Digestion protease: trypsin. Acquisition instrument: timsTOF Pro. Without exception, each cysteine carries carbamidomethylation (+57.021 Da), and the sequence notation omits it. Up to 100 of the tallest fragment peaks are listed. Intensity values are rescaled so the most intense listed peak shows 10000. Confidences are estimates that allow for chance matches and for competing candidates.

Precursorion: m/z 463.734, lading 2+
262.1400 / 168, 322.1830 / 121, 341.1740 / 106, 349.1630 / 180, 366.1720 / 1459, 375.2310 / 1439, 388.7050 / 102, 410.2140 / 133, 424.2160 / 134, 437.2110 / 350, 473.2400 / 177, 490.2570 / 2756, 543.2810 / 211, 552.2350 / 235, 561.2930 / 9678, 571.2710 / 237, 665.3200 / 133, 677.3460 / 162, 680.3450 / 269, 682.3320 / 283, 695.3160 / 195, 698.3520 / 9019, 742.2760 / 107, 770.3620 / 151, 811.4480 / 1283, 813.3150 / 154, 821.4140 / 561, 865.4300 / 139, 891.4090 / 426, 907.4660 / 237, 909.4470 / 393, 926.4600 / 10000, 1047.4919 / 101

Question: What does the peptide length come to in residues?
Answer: 8 residues long.

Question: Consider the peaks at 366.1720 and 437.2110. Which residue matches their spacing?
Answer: Delta = 71.0390; match: alanine (A) (residue mass 71.0371).

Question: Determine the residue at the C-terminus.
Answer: The residue is arginine (R).

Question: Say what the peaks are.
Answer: 375.23 -> y3 +LSR, 490.26 -> y4 +D, 561.29 -> y5 +A, 698.35 -> y6 +H, 366.17 -> b3 +DLH, 437.21 -> b4 +A, 552.24 -> b5 +D, 665.32 -> b6 +L, 543.28 -> y5-H2O, 680.35 -> y6-H2O, 926.46 -> precursor, 322.18 -> LHA internal

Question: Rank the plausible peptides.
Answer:
1. DLHADLSR - 99%

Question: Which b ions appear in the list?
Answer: b3, b4, b5 and b6.

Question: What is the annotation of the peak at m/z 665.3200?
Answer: m/z 665.3200 corresponds to b6, i.e. the first 6 residues (DLHADL), charge 1+.